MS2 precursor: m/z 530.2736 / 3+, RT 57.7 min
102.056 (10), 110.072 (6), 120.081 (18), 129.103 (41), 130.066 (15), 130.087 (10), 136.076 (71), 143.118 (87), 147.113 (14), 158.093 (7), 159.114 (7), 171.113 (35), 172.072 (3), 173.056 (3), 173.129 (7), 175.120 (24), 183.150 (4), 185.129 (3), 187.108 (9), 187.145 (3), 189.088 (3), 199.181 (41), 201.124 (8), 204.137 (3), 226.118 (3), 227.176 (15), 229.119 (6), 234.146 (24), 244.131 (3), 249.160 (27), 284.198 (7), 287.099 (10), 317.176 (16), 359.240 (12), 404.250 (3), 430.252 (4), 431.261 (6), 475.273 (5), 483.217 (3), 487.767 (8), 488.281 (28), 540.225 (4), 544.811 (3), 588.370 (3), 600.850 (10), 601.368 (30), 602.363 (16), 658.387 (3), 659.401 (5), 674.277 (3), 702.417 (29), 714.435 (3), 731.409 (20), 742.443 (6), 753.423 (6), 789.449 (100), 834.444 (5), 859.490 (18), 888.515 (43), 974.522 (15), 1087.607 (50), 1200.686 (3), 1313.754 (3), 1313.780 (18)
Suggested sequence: AQC[+57.0215]LDAAEAALASGLK (very likely, 90%)
Elemental formula: C66H113N19O24S
Error: +4.0 ppm
Share of listed intensity explained: 12%
Cleavages seen: 6 of 15
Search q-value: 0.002
Source protein: Tetratricopeptide repeat protein (HMPREF9195_01420, A0AA87TEQ9)
Precursor neutral mass: 1587.799 Da
Order taken from the database: A1-A7, E8-A9, L11-A12, G14-L15
Matched peaks:
102.056 10 imm. E
110.072 6 n/a
120.081 18 n/a
129.103 41 y1-H2O
130.066 15 n/a
130.087 10 y1-NH3
136.076 71 n/a
143.118 87 n/a
147.113 14 y1
158.093 7 n/a
159.114 7 y3²⁺
171.113 35 n/a
172.072 3 n/a
173.056 3 n/a
173.129 7 n/a
175.120 24 n/a
183.150 4 n/a
185.129 3 n/a
187.108 9 n/a
187.145 3 n/a
189.088 3 n/a
199.181 41 n/a
201.124 8 n/a
204.137 3 n/a
226.118 3 n/a
227.176 15 n/a
229.119 6 n/a
234.146 24 n/a
244.131 3 n/a
249.160 27 n/a
284.198 7 n/a
287.099 10 n/a
317.176 16 n/a
359.240 12 n/a
404.250 3 y4
430.252 4 y9²⁺
431.261 6 n/a
475.273 5 n/a
483.217 3 n/a
487.767 8 n/a
488.281 28 n/a
540.225 4 n/a
544.811 3 n/a
588.370 3 y6
600.850 10 n/a
601.368 30 n/a
602.363 16 n/a
658.387 3 n/a
659.401 5 y7
674.277 3 n/a
702.417 29 n/a
714.435 3 n/a
731.409 20 n/a
742.443 6 n/a
753.423 6 n/a
789.449 100 n/a
834.444 5 n/a
859.490 18 y9
888.515 43 n/a
974.522 15 n/a
1087.607 50 n/a
1200.686 3 n/a
1313.754 3 n/a
1313.780 18 n/a
Further peaks fit a co-eluting peptide: GIVSTLEALR (2+), giving b2 at 171.11, y1 at 175.12, y3 at 359.24, y4 at 488.28, y5 at 601.37, y6 at 702.42, y7 at 789.45, y8 at 888.52

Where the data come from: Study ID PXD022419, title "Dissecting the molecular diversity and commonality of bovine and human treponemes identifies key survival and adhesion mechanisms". Protease for the digest: trypsin. MS instrument: Q Exactive.